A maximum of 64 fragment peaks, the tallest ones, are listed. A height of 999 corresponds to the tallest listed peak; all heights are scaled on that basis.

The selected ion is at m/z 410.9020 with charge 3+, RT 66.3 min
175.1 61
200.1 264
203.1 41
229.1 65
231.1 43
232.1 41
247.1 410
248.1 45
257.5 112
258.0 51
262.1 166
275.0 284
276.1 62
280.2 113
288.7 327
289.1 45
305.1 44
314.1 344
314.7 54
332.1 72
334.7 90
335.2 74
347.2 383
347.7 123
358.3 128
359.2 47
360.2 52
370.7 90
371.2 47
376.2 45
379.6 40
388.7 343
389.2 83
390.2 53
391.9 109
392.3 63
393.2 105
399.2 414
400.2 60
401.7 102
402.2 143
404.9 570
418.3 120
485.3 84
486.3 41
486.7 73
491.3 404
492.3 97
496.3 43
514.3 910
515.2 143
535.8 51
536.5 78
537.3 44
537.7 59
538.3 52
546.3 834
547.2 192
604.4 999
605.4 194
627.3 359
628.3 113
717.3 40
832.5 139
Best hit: (tmtpro)-WLLDHSR, probability 99%
Monoisotopic mass: 1229.6841 Da
Explained intensity: 51%
Protein match: non-specific serine/threonine protein kinase (KY5_2389c, A0A291Q7F2)
Protein's organism: Streptomyces formicae
Stretches of unproven order: none
What each peak is: 604.4 (b2); 514.3 (y4); 404.9 (p-18^3); 399.2 (y3); 491.3 (b1); 627.3 (y5); 314.1 (y5^2); 200.1 (y3^2); 605.4 (b2 iso1); 262.1 (y2); 515.2 (y4 iso1); 832.5 (b4); 628.3 (y5 iso1); 257.5 (y4^2); 492.3 (b1 iso1); 370.7 (y6^2); 485.3 (b5^2); 175.1 (y1); 400.2 (y3 iso1); 496.3 (y4-18)

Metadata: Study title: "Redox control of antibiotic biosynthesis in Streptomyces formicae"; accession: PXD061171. Sample organism: Streptomyces formicae. Sample conditions: material: whole-cell biomass; medium: SFM agar; time: 5 days growth. Digestion protease: trypsin. Instrument: Orbitrap Eclipse (fragmentation by CID). Fragments were measured at unit resolution, so match them within 0.5 m/z.